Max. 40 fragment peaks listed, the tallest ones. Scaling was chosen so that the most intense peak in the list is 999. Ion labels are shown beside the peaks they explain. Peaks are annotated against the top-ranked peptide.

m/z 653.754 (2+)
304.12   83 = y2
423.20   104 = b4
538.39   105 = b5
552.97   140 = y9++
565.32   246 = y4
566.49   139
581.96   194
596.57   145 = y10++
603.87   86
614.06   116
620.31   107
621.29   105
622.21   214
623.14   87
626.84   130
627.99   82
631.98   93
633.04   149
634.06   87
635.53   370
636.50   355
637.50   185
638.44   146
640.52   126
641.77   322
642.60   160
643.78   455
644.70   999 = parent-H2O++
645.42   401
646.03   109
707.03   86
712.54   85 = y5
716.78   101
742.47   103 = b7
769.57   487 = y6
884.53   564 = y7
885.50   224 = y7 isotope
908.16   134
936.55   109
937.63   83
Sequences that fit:
* DSGYDGFNM[Oxidation]ER (secure, 99%)
Molecular formula: C53H75N15O22S | Calculated monoisotopic mass: 1305.4932 Da | Explained intensity: 41% | Bond coverage: 7 of 10 | Measured neutral mass: 1305.493 Da

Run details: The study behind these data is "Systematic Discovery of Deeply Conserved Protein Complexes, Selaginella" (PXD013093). The biological source of the sample is Selaginella moellendorffii. Conditions of this sample: run type: fraction series; material: green tissue; extract: native protein extract, size exclusion chromatography; fraction: SEC fraction 05. Digestion enzyme: trypsin. The mass spectrometer used for acquisition was Orbitrap Fusion Lumos. The fragment scans are low resolution (about ±0.5 m/z).